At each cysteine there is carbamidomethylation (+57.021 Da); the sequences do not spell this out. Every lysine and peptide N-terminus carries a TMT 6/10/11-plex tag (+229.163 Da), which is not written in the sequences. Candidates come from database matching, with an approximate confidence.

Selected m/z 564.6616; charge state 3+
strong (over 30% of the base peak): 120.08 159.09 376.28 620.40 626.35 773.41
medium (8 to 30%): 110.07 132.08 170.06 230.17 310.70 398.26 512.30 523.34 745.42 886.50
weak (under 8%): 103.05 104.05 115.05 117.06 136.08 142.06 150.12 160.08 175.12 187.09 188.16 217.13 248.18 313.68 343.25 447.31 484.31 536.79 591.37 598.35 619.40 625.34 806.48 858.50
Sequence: PANNFLWPFK, probability 0.99
Modified residues: only the fixed ones | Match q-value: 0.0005 | Protein: Large ribosomal subunit protein uL30 (RPL7, A0A669C8W7) | Protein positions: 200-209 | Species: Oreochromis niloticus | Precursor neutral mass: 1690.963 Da | Residues whose order the peaks leave open: P1-A2
Marked peaks:
  159.09 W immonium
  120.08 F immonium
  620.40 y3
  626.35 b4
  376.28 y1
  773.41 b5
  230.17 tag ion
  523.34 y2
  745.42 a5
  886.50 b6
  512.30 b3
  310.70 y3++
  398.26 b2
  858.50 a6
  806.48 y4
  598.35 a4
  484.31 a3

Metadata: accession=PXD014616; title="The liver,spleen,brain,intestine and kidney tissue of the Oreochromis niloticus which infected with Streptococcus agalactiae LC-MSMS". Source organism: Oreochromis niloticus niloticus. Digest: trypsin. Which instrument and fragmentation? Q Exactive and HCD.